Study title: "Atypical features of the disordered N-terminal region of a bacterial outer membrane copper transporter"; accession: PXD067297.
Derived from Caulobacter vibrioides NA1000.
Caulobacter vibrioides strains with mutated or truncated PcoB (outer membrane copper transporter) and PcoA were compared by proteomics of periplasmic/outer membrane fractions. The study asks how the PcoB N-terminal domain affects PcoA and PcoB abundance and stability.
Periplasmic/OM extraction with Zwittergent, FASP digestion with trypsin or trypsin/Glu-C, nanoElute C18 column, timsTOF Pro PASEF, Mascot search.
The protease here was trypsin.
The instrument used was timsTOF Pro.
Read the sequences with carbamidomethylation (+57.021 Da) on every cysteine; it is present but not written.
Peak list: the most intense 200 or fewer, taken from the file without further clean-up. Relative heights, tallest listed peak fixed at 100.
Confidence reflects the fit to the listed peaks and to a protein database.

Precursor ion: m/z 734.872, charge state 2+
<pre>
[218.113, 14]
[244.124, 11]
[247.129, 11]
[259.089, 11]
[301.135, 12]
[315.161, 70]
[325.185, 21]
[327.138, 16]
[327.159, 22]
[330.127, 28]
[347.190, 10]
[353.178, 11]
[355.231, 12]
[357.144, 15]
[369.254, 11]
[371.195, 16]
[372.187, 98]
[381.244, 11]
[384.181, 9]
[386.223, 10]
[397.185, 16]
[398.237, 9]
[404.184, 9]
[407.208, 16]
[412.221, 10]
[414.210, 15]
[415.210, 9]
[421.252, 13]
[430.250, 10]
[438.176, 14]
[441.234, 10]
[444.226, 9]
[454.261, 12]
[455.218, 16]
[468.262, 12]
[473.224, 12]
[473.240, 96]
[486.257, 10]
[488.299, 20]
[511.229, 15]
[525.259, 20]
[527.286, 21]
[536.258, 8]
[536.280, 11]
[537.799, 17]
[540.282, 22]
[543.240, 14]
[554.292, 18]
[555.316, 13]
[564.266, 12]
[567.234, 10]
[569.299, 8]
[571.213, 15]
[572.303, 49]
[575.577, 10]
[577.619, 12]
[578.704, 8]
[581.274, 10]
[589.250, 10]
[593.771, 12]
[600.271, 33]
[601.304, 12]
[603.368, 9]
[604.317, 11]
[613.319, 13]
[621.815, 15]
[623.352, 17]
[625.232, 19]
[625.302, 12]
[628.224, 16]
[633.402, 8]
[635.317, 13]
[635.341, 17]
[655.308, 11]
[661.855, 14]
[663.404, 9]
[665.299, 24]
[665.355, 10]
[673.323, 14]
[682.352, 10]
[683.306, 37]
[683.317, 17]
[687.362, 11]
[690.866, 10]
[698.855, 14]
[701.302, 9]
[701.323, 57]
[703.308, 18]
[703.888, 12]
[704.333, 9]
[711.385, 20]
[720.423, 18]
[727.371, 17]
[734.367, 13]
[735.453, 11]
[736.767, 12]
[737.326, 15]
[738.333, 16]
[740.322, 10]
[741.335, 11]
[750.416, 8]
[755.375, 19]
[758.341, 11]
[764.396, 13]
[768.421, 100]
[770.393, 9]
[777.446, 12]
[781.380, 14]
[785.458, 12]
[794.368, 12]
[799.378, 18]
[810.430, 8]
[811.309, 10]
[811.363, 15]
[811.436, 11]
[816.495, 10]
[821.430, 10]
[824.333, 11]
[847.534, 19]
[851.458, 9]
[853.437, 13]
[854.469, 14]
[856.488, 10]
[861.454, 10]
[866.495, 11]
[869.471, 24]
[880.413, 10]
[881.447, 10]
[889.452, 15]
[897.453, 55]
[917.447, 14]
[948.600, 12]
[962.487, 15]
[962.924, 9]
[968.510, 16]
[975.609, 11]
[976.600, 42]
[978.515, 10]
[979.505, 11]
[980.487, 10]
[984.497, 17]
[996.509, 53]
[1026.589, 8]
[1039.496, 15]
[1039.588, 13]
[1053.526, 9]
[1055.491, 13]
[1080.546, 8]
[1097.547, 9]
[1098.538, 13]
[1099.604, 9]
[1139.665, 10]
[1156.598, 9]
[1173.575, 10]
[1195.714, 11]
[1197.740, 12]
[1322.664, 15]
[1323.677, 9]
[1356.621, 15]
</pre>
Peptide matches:
1) WGGLADTPVVTGPAQ 0.99
PTMs: none
Explained intensity: 32%
Observed mass: 1467.729 Da
Specificity: one end was not made by the enzyme
Stretches of unproven order: W1-G3, P8-V9
Annotated peaks: y2 = 218.113; b3 = 301.135; y3 = 315.161; y4 = 372.187; b4 = 414.210; b4+i = 415.210; internal PVVTG = 454.261; y5-H2O = 455.218; y5 = 473.240; y6-H2O = 554.292; y6 = 572.303; b6 = 600.271; b7-H2O = 683.317; b7 = 701.323; y8-H2O = 750.416; y8 = 768.421; y9-H2O = 851.458; y9 = 869.471; b9 = 897.453; b10-H2O = 978.515; y10 = 984.497; b10 = 996.509; b11 = 1097.547; b14 = 1322.664; b14+i = 1323.677